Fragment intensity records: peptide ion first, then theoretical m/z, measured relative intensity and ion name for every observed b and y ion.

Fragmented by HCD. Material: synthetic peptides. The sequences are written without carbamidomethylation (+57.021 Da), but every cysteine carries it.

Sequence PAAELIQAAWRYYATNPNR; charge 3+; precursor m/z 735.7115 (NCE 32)
169.097	484	b(2)
175.119	100	y(1)
240.134	293	b(3)
369.177	337	b(4)
386.215	66	y(3)
482.261	177	b(5)
500.258	23	y(4)
577.789	35	y(9)^2
595.345	39	b(6)
601.305	36	y(5)
604.333	18	b(11)^2
670.828	59	y(10)^2
672.342	57	y(6)
685.864	8	b(12)^2
706.347	107	y(11)^2
723.404	12	b(7)
741.865	216	y(12)^2
805.895	508	y(13)^2
835.406	48	y(7)
862.437	617	y(14)^2
865.478	13	b(9)
910.460	61	b(16)^2
918.979	519	y(15)^2
983.500	403	y(16)^2
998.469	73	y(8)
1019.019	999	y(17)^2
1054.537	761	y(18)^2
1723.866	7	y(14)

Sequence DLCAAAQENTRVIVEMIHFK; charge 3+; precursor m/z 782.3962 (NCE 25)
147.113	240	y(1)
229.118	487	b(2)
294.181	73	y(2)
389.149	689	b(3)
431.240	240	y(3)
460.186	342	b(4)
531.223	386	b(5)
544.324	209	y(4)
602.260	135	b(6)
615.780	142	b(11)^2
636.368	104	y(10)^2
665.314	105	b(12)^2
675.365	81	y(5)
721.856	77	b(13)^2
771.391	158	b(14)^2
804.407	164	y(6)
808.435	261	y(13)^2
872.464	369	y(14)^2
903.476	337	y(7)
907.983	903	y(15)^2
943.501	892	y(16)^2
979.020	999	y(17)^2
1059.035	553	y(18)^2

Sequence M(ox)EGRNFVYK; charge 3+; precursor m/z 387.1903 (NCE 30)
147.113	858	y(1)
278.660	30	y(4)^2
310.176	999	y(2)
376.163	18	b(6)^2
409.245	202	y(3)
442.243	385	y(7)^2
506.764	200	y(8)^2
556.313	29	y(4)
751.319	50	b(6)
850.388	25	b(7)

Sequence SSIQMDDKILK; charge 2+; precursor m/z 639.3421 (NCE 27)
147.113	316	y(1)
175.071	154	b(2)
260.197	223	y(2)
288.155	62	b(3)
373.281	58	y(3)
416.214	156	b(4)
495.768	396	y(8)^2
501.376	206	y(4)
547.254	75	b(5)
552.310	676	y(9)^2
595.826	245	y(10)^2
616.403	120	y(5)
731.430	356	y(6)
777.308	79	b(7)
862.470	999	y(7)
905.403	99	b(8)
990.529	776	y(8)
1018.487	317	b(9)
1103.613	147	y(9)
1131.571	319	b(10)

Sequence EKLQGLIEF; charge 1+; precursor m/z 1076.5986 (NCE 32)
258.145	612	b(2)
371.229	972	b(3)
499.287	638	b(4)
556.309	322	b(5)
669.393	880	b(6)
706.377	185	y(6)
782.477	999	b(7)
911.520	597	b(8)
947.556	164	y(8)

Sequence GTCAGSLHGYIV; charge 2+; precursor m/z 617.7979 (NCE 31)
118.086	423	y(1)
159.076	432	b(2)
231.170	546	y(2)
319.107	423	b(3)
390.144	57	b(4)
421.185	61	b(9)^2
502.716	44	b(10)^2
538.763	155	y(10)^2
588.314	400	y(5)
701.398	141	y(6)
784.341	73	b(8)
788.430	75	y(7)
841.362	220	b(9)
845.452	966	y(8)
916.489	953	y(9)
1004.425	999	b(10)
1076.519	477	y(10)
1117.510	265	b(11)

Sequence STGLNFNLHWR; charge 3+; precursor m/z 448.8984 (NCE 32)
175.119	420	y(1)
189.087	463	b(2)
246.108	44	b(3)
249.632	126	y(3)^2
306.174	59	y(4)^2
359.193	9	b(4)
361.198	903	y(2)
363.196	112	y(5)^2
436.730	292	y(6)^2
473.235	7	b(5)
493.751	516	y(7)^2
498.257	999	y(3)
550.293	145	y(8)^2
578.804	278	y(9)^2
611.341	558	y(4)
629.328	19	y(10)^2
725.384	862	y(5)
872.453	578	y(6)
986.495	570	y(7)

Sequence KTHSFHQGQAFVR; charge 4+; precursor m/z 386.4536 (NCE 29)
175.119	465	y(1)
211.132	67	y(3)^2
246.794	72	b(6)^3
274.187	960	y(2)
308.488	264	b(8)^3
369.688	107	b(6)^2
421.256	999	y(3)
462.228	315	b(8)^2
471.749	98	y(8)^2
492.293	497	y(4)
526.257	260	b(9)^2
561.776	106	b(10)^2

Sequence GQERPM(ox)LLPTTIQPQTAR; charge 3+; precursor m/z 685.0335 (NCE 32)
175.119	111	y(1)
186.087	25	b(2)
246.156	30	y(2)
286.661	101	y(5)^2
347.204	37	y(3)
358.163	95	b(6)^2
414.705	203	b(7)^2
457.756	132	y(8)^2
471.247	258	b(8)^2
475.262	32	y(4)
556.807	105	y(10)^2
570.298	23	b(10)^2
572.315	999	y(5)
613.349	23	y(11)^2
700.374	416	y(6)
715.319	95	b(6)
813.458	194	y(7)
828.403	358	b(7)
914.505	241	y(8)
941.487	665	b(8)
1015.553	134	y(9)
1112.606	598	y(10)
1240.635	27	b(11)

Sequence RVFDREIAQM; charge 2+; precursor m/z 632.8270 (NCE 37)
150.058	248	y(1)
256.177	82	b(2)
278.117	119	y(2)
337.690	261	b(5)^2
349.154	45	y(3)
402.212	368	b(6)^2
403.245	153	b(3)
458.754	187	b(7)^2
494.272	330	b(8)^2
518.272	999	b(4)
558.301	344	b(9)^2
747.382	763	y(6)
862.409	120	y(7)
987.537	65	b(8)
1009.477	476	y(8)
1108.546	396	y(9)

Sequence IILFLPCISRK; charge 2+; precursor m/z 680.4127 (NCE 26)
147.113	36	y(1)
227.175	349	b(2)
340.259	233	b(3)
380.710	55	y(6)^2
390.246	14	y(3)
437.252	42	y(7)^2
487.328	341	b(4)
510.787	97	y(8)^2
567.329	469	y(9)^2
600.412	110	b(5)
623.871	105	y(10)^2
760.413	999	y(6)
873.497	225	y(7)
1020.566	259	y(8)
1133.650	271	y(9)

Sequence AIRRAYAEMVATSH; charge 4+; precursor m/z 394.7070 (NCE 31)
156.077	532	y(1)
185.128	8	b(2)
208.100	10	y(4)^2
243.109	129	y(2)
344.156	103	y(3)
366.219	12	b(6)^2
401.738	92	b(7)^2
415.194	208	y(4)
466.259	999	b(8)^2
497.331	10	b(4)
514.262	36	y(5)
531.779	277	b(9)^2
581.313	25	b(10)^2
931.511	13	b(8)